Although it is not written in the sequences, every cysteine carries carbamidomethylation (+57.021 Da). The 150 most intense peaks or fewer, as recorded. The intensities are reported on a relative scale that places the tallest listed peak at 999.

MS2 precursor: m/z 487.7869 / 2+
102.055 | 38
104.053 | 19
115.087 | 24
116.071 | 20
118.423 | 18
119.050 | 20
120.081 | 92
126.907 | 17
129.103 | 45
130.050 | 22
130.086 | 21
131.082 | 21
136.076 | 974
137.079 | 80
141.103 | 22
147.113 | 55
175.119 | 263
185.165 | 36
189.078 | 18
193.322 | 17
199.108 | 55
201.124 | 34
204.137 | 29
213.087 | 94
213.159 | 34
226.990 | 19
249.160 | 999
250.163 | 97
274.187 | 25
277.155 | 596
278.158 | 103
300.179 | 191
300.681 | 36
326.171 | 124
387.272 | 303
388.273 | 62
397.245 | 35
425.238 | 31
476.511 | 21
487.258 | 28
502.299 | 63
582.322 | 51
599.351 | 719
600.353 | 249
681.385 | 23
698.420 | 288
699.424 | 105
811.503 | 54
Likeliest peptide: YLVPDLVR [99%]
Chemical formula: C46H75N11O12
Theoretical neutral mass: 973.5597 Da
Matched intensity: 89%
Source protein: Nicotinamide-nucleotide adenylyltransferase (PAL_GLEAN10013022, L5KG64)
Protein positions: 300-307
Species: Pteropus alecto
Interpreted peaks:
175.119: y1+
274.187: y2+
387.272: y3+
502.299: y4+
599.351: y5+
300.179: y5++
698.420: y6+
811.503: y7+
277.155: b2+
582.322: y5-NH3+
249.160: a2+
185.165: int(LV-CO)
213.087: int(PD)
213.159: int(LV)
326.171: int(PDL)
425.238: int(LVPD)
136.076: Y immonium
137.079: Y immonium isotope
250.163: a2+ isotope
278.158: b2+ isotope
300.681: y5++ isotope
388.273: y3+ isotope
600.353: y5+ isotope
699.424: y6+ isotope

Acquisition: Organism: Pteropus alecto. Recorded for this sample: strain: PaKi (bat kidney cell line); material: cell lysate immunoprecipitate; treatment: Sindbis virus (SINV-GFP) infection; dose: MOI 0.5; time: 24 h post infection; extract: J2 anti-dsRNA antibody pull-down. Enzymatic digestion was performed using trypsin. The instrument was Q Exactive HF, and the fragmentation method was HCD.